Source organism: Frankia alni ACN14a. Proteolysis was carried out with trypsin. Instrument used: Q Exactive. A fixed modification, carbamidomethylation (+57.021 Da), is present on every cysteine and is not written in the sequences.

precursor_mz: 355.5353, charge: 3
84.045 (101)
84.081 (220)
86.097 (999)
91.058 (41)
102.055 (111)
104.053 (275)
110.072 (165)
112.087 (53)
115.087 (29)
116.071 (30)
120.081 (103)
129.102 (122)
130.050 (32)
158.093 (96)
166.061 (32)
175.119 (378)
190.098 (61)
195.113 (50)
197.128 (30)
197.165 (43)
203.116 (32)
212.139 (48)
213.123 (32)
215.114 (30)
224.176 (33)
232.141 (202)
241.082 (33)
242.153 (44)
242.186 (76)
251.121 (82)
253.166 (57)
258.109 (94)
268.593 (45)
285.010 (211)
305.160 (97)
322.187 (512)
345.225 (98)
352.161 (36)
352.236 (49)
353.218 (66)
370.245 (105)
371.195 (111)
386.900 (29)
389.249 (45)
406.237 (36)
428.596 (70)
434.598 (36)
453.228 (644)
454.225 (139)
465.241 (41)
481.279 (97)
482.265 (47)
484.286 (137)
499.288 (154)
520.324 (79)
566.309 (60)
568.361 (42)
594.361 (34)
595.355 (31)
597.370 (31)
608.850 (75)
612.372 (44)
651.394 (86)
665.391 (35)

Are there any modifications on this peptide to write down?
No reportable modification.

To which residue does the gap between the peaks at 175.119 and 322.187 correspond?
The observed gap, 147.068, agrees with the residue mass of phenylalanine (F), 147.068.

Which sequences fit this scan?
1. KLQELMFR (99%)

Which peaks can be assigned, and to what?
84.045 [imm(E-H2O)], 84.081 [imm(K-NH3)], 86.097 [imm(L/I)], 102.055 [imm(E)], 104.053 [imm(M)], 112.087 [imm(R-NH3)], 120.081 [imm(F)], 158.093 [y(1)-NH3+], 175.119 [y(1)+], 224.176 [b(2)-H2O+], 242.186 [b(2)+], 258.109 [int QE], 305.160 [y(2)-NH3+], 322.187 [y(2)+], 352.236 [b(3)-H2O+], 353.218 [b(3)-NH3+], 370.245 [b(3)+], 371.195 [int LQE], 453.228 [y(3)+], 481.279 [b(4)-H2O+], 482.265 [b(4)-NH3+], 499.288 [b(4)+], 566.309 [y(4)+], 594.361 [b(5)-H2O+], 612.372 [b(5)+]

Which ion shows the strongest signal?
At m/z 86.097: imm(L/I), corresponding to the immonium ion of leucine or isoleucine.